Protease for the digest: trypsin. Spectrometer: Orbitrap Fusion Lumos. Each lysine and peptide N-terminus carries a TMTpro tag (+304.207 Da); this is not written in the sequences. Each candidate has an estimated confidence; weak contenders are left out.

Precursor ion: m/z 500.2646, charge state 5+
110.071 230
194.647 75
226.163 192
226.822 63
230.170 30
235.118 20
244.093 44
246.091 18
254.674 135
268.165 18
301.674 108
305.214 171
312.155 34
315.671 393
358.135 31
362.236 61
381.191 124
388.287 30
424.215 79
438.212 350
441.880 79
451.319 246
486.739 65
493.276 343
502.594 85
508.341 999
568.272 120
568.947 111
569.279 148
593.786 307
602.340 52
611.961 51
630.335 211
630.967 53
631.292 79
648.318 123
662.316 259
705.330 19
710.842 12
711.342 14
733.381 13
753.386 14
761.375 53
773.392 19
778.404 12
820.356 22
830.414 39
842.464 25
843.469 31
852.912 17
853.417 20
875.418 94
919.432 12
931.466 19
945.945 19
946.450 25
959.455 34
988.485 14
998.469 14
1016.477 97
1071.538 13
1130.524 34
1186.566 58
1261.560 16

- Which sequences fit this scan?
  GMHMNPVDHPLGGGEGVGK (high, 99%)

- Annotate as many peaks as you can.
  y1 +K 451.319, y1^2 226.163, y2 +G 508.341, y2^2 254.674, b1 +G 362.236, b2 +M 493.276, b3 +H 630.335, b3^2 315.671, b4 +M 761.375, b4^2 381.191, b5 +N 875.418, b5^2 438.212, b6^2 +P 486.739, b7 +V 1071.538, b8 +D 1186.566, b8^2 593.786, b9^2 +H 662.316, b9^3 441.880, b10^2 +P 710.842, b14^2 852.912, b14^3 568.947, b15^3 +E 611.961, b16^2 +G 945.945, b16^3 630.967, a3 602.340, a4 733.381, HP internal 235.118, GGE internal 244.093, MN internal 246.091, PLG internal 268.165, PVD internal 312.155, imm H 110.071, whole tag 305.214, b14^3+i 569.279, b10^2+i 711.342, b14^2+i 853.417, b16^2+i 946.450

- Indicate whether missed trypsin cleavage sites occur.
  None present.

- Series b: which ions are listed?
  b1, b2, b3, b4, b5, b6, b7, b8, b9, b10, b14, b15 and b16.

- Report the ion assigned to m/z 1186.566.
  At m/z 1186.566 the ion is b8, which denotes the first 8 residues (GMHMNPVD), charge 1+.

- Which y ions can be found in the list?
  y1 and y2.